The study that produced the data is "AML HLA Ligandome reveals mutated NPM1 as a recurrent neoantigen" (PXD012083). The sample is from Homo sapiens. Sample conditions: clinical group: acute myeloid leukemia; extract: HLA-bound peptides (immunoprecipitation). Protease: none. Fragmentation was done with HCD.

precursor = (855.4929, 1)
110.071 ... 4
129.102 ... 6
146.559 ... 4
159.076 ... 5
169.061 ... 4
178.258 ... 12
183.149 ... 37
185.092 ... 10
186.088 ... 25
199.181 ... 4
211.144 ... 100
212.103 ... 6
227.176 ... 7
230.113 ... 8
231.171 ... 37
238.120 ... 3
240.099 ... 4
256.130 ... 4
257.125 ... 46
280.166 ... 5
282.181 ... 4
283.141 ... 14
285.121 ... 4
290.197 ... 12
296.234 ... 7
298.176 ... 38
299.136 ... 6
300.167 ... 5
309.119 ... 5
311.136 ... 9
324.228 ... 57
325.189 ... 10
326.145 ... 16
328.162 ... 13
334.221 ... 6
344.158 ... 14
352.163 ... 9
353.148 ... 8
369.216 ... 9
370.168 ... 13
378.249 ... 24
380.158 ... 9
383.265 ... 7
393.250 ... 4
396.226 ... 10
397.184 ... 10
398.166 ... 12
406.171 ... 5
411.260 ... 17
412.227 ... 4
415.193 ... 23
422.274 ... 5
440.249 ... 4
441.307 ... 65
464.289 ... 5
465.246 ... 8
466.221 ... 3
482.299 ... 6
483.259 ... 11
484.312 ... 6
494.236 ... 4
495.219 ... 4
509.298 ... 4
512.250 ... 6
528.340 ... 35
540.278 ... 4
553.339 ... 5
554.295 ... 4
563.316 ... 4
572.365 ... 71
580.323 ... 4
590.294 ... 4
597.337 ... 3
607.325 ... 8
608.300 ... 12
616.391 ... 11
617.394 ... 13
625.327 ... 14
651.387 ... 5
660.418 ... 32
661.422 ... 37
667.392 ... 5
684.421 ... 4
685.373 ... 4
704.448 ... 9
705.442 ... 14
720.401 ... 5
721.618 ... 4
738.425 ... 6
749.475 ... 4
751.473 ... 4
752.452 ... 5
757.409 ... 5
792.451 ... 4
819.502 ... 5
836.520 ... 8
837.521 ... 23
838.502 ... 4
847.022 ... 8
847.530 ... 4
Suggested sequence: ANAASPLIV
Estimated probability: 0.99
PTMs: none; Elemental formula: C38H66N10O12; Calculated mass: 854.4862 Da; Intensity explained: 40%; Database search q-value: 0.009; Neutral mass: 854.486 Da
Identified fragments:
y(2): 231.171
y(4): 441.307
y(5): 528.340
b(2): 186.088
b(3): 257.125
b(4): 328.162
b(5): 415.193
b(6): 512.250
b(7): 625.327
b(4)-NH3: 311.136
b(5)-H2O: 397.184
b(5)-NH3: 398.166
b(6)-H2O: 494.236
b(6)-NH3: 495.219
b(7)-H2O: 607.325
b(7)-NH3: 608.300
b(8)-H2O: 720.401
a(4): 300.167
a(7): 597.337
int AAS-H2O: 212.103
int AAS: 230.113
int ASP-H2O: 238.120
int ASP: 256.130
int SPL-H2O: 280.166
int SPL: 298.176
int PLI: 324.228
int NAAS: 344.158
int ASPL: 369.216
int SPLI: 411.260